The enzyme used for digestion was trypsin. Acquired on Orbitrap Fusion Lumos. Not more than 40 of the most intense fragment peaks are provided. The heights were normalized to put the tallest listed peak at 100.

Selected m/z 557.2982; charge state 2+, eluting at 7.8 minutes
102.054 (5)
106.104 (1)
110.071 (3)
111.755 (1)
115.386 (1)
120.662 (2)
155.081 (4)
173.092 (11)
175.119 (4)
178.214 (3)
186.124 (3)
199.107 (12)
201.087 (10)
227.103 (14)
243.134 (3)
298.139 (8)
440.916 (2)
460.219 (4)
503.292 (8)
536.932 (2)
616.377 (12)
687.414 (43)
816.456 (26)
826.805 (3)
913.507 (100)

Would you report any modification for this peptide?
No, none to report.

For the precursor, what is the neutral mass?
1112.582 Da, the result of (m/z minus 1.00728) times 2.

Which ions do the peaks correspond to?
175.119 -> y1 +R, 503.292 -> y4 +QSL, 616.377 -> y5 +L, 687.414 -> y6 +A, 816.456 -> y7 +E, 913.507 -> y8 +P, 201.087 -> b2 +AE, 298.139 -> b3 +P, 173.092 -> a2, 199.107 -> internal EP-CO, 227.103 -> internal EP, 102.054 -> Imm-E

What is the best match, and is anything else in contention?
AEPEALQSLR, probability 0.99

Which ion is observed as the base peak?
m/z 913.507 is assigned as y8, that is, the last 8 residues (PEALQSLR), charge 1+.

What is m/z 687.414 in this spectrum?
At m/z 687.414: y6, corresponding to the last 6 residues (ALQSLR), charge 1+.